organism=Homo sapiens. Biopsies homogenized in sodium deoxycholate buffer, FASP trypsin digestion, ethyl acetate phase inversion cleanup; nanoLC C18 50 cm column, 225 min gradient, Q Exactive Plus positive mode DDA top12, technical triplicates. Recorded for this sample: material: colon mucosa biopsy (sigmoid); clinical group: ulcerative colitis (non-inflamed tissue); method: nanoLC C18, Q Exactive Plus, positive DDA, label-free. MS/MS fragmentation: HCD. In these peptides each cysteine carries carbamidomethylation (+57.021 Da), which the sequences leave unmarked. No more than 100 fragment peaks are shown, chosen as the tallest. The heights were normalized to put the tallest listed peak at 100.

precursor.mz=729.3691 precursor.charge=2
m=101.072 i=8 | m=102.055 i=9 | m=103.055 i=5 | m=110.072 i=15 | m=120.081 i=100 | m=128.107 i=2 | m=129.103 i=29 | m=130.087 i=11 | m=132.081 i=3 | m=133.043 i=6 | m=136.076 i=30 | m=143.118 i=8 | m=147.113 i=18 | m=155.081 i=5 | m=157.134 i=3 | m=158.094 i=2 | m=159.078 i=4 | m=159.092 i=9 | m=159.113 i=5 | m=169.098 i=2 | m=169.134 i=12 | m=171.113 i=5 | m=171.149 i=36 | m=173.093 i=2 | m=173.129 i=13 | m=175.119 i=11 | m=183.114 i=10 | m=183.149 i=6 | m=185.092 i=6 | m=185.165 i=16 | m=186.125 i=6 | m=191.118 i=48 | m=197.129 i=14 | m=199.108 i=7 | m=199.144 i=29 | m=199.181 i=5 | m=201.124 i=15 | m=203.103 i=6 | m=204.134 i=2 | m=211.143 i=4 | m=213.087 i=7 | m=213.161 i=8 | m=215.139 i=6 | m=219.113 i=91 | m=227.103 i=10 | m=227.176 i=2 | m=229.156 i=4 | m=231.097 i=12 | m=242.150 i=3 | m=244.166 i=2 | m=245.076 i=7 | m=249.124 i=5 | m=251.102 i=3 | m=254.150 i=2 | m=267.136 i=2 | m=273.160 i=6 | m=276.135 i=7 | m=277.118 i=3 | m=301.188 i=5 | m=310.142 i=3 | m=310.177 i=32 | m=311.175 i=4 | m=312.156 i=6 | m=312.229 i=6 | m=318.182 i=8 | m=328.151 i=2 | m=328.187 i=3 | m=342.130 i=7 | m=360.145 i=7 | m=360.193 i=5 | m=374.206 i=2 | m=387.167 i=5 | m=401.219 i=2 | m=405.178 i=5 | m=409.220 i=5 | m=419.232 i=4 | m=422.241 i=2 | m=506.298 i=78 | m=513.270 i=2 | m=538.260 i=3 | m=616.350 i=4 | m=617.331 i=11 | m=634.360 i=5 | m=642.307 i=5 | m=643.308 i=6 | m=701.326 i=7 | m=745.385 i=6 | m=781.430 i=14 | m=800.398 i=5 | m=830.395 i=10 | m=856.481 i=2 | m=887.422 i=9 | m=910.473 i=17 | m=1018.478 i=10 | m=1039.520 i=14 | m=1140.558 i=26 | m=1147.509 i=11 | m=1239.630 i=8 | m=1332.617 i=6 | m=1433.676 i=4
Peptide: FAVTEEFQPVYK, probability 0.99
Calculated monoisotopic mass: 1456.7238 Da | Precursor mass error: -0.1 ppm | Explained intensity: 64% | Backbone bonds with an ion: 9 of 11 | Protein match: Integrin beta-1 (ITGB1, P05556) | Residues: 335-346
Fragment assignments:
ion	m/z
y1	147.113
y2	310.177
y4	506.298
y5	634.360
y6	781.430
y7	910.473
y8	1039.520
y9	1140.558
y10	1239.630
b2	219.113
b3	318.182
b4	419.232
y1-H2O	129.103
y1-NH3	130.087
y5-NH3	617.331
b4-H2O	401.219
a2	191.118
internal AV-CO	143.118
internal PV-CO	169.134
internal AV	171.113
internal VT-CO	173.129
internal VT-H2O	183.114
internal PV	197.129
internal VT	201.124
internal TE-CO	203.103
internal TE-H2O	213.087
internal TE	231.097
internal EF-CO	249.124
internal FQ	276.135
internal EF	277.118
internal PVY	360.193
internal EFQ-H2O	387.167
internal EFQ	405.178
imm(Q)	101.072
imm(E)	102.055
imm(F)	120.081
imm(Y)	136.076